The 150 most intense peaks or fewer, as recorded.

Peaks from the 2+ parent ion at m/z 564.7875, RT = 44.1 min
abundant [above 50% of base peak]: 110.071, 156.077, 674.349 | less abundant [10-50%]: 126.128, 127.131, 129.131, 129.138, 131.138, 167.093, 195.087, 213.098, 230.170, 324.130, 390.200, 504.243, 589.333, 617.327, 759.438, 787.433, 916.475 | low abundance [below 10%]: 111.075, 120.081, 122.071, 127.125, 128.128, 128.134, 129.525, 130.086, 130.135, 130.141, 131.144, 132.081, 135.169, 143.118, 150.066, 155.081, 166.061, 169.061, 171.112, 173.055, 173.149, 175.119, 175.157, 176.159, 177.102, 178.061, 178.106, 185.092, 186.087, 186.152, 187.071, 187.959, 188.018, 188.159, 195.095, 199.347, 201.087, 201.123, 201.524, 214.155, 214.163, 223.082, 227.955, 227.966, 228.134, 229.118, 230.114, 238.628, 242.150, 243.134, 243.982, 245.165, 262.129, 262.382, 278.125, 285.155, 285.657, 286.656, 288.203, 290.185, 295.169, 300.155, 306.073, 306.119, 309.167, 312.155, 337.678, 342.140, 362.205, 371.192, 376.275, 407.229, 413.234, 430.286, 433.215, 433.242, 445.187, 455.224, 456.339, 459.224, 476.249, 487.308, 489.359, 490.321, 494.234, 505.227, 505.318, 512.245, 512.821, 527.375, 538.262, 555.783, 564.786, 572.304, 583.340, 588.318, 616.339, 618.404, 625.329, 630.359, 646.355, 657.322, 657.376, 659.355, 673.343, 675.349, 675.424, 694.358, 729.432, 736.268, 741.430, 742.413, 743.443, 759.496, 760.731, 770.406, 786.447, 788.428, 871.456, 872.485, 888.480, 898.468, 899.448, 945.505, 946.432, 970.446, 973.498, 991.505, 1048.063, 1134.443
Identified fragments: 110.071 imm H, 111.075 imm H isotope, 126.128 tag reporter, 127.125 tag reporter, 127.131 tag reporter, 128.128 tag reporter, 128.134 tag reporter, 129.131 tag reporter, 129.138 tag reporter, 130.135 tag reporter, 130.141 tag reporter, 131.138 tag reporter, 131.144 tag reporter, 143.118 LG-CO internal, 156.077 y1+, 169.061 EG-H2O internal, 171.112 LG internal, 187.071 EG internal, 195.087 y2-H2O+, 213.098 y2+, 228.134 NL internal, 230.170 intact tag, 243.134 IE internal, 285.155 NLG internal, 300.155 GIE internal, 324.130 y3-H2O+, 342.140 y3+, 362.205 a1+, 390.200 b1+, 455.224 y4+, 476.249 a2+, 494.234 y5-H2O+, 504.243 b2+, 512.245 y5+, 555.783 precursor-H2O++, 564.786 precursor++, 589.333 a3+, 617.327 b3+, 625.329 y6+, 646.355 a4+, 657.322 b4-NH3+, 674.349 b4+, 675.349 b4+ isotope, 759.438 a5+, 770.406 b5-NH3+, 787.433 b5+, 888.480 a6+, 898.468 b6-H2O+, 899.448 b6-NH3+, 916.475 b6+, 945.505 a7+, 973.498 b7+
Rank 1: [+229.1629]-C[+57.0215]NLGIEGH
Certainty: 0.99
PTMs: a TMT 6/10/11-plex tag on the N-terminus and carbamidomethylation on C1
Calculated mass: 1127.5596 Da
Precursor error: +0.7 ppm
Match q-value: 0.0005
Source protein: Kinesin-like protein (pav, Q8SXT9)
Residues: 873-880
Precursor neutral mass: 1127.560 Da
Peptide ends: one end was not made by the enzyme
Order not fixed by the main ion series: none

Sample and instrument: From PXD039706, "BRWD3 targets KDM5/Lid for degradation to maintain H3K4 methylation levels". Taxonomy: Drosophila melanogaster. Recorded for this sample: material: embryos; time: 18-24 h after egg laying; extract: anti-HA immunoprecipitation; mixed conditions: BRWD3-HA IP and Oregon-R control IP, 3 replicates each. The enzyme used for digestion was trypsin. MS2 spectra: HCD, acquired on Orbitrap Fusion.